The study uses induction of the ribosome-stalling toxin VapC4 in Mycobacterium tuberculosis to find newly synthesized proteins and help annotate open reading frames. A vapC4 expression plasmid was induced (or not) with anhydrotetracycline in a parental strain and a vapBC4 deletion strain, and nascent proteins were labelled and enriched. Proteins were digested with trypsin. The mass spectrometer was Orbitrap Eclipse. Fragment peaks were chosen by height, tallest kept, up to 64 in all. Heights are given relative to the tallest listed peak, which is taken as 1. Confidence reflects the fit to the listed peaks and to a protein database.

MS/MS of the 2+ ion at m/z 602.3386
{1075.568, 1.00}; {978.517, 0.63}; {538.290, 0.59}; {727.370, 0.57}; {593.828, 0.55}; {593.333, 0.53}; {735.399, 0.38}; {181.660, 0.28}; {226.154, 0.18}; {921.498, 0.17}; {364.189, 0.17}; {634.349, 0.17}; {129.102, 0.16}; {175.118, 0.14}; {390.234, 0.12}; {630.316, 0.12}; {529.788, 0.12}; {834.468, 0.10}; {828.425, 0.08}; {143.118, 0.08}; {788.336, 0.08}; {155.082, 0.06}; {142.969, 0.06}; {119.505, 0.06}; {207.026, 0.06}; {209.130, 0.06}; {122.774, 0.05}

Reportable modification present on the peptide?
Negative.

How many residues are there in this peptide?
It has 12 residues.

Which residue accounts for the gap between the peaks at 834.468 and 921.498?
That is a gap of 87.030, so it matches serine (S) (residue mass 87.032).

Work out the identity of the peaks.
y1 +R 175.118
y6 634.349
y7 +T 735.399
y8 +V 834.468
y9 +S 921.498
y10 +G 978.517
y11 +P 1075.568
y11++ 538.290
b2 +KP 226.154
b2-NH3 209.130
p-H2O++ 593.333
p-NH3++ 593.828
PG internal 155.082

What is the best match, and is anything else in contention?
KPGSVTTTSAVR
Certainty: confident
Other possibilities: nothing close